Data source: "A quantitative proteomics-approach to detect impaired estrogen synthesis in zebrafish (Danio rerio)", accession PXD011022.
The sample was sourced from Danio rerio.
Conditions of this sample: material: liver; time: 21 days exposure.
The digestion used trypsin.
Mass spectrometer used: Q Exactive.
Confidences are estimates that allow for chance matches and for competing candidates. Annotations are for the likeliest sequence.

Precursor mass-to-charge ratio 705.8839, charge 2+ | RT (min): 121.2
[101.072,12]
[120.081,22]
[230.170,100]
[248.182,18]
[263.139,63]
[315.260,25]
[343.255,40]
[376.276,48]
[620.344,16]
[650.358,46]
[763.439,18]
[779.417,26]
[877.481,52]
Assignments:
ion	m/z
y2 +PF	263.139
b1 +[+229.1629]-I	343.255
b3 +FC[+57.0215]	650.358
b4 +L	763.439
b5 +N	877.481
a1	315.260
immonium F	120.081
whole tag	230.170
Rank 1: [+229.1629]-IFC[+57.0215]LNLSAPF (99%)
Elemental formula: C64[13C]4H104N13[15N]O16S
Mass error: -3.4 ppm
Share of listed intensity explained: 75%
Cleavages seen: 5 of 9
From protein: Adenosine kinase (adka, Q6P3J9)
Location: 206-215
Organism: Danio rerio
Cleavage: one end was not made by the enzyme